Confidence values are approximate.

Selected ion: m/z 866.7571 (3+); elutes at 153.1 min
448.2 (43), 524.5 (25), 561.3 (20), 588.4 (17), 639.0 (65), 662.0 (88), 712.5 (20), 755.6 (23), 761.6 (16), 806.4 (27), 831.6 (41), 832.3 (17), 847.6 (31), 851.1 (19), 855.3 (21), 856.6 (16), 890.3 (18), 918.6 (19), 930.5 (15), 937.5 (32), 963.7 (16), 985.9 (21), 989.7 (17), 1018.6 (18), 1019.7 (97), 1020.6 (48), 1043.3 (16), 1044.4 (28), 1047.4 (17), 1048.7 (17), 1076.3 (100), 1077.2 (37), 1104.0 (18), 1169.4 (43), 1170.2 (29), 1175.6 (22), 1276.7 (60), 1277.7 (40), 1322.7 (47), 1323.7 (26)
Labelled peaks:
mz,ion
448.2,y3
561.3,y4
806.4,y6
937.5,y7
1276.7,y10
639.0,y10++
712.5,y11++
755.6,b4
918.6,b5
524.5,b6++
1175.6,b7
588.4,b7++
1322.7,b8
662.0,b8++
831.6,b11++
1019.7,b14++
1076.3,b15++
1169.4,b16++
1277.7,y10 isotope
1323.7,b8 isotope
Best hit: (tmtpro)-ATFMYEQFPELMNMLWSR (firm, 99%)
PTMs: a TMTpro tag on the N-terminus
Calculated mass: 2597.2441 Da
Precursor mass error: +2.0 ppm
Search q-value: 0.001
From protein: Clathrin interactor 1 (CLINT1, Q14677)
Protein positions: 50-67
Observed mass: 2597.249 Da

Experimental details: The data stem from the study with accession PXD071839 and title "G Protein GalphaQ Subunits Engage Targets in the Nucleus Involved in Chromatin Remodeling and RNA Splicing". The biological source of the sample is Homo sapiens. Experimental condition: strain: HEK293A; material: cells; extract: streptavidin pulldown of biotinylated proteins; multiplexed conditions: Galphaq(Q209L)-TurboID, Galphaq(wild type)-TurboID, TurboID-CaaX control. Digestion: trypsin. Instrument: Orbitrap Fusion; fragmentation: CID. MS2 resolution: low (0.5 m/z tolerance).